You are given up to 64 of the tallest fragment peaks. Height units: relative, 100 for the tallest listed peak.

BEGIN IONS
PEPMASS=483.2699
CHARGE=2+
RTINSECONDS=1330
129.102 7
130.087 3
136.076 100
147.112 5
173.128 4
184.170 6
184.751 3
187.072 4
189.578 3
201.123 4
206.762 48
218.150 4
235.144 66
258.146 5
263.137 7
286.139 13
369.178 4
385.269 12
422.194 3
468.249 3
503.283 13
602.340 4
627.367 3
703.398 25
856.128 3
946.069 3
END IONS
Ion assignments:
147.112	y1
218.150	y2
503.283	y5
602.340	y6
703.398	y7
263.137	b2
129.102	y1-18
130.087	y1-17
201.123	y2-17
235.144	a2
187.072	internal GE
258.146	internal TVG
286.139	internal VGE
136.076	immonium Y
Matches:
  YVTVGEVAK | 99%
Formula: C44H72N10O14; Intensity explained: 73%; Bonds covered: 5 of 8; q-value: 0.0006; Measured neutral mass: 964.525 Da; Order not fixed by the main ion series: Y1-V2, G5-V7

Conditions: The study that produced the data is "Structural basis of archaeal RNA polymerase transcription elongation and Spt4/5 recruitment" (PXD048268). The sample under study is from Pyrococcus furiosus. Sample details: strain: HisOnly; material: His-tag affinity eluate from cell lysate; genotype: plasmid expressing 6xHis-tag only; treatment: pulldown bait: His-tag only (control); time: 12 hours growth; medium: half-strength SME with yeast extract, peptone, pyruvate; setting: 95 °C, anaerobic. Protease: trypsin. The data come from Q Exactive HF.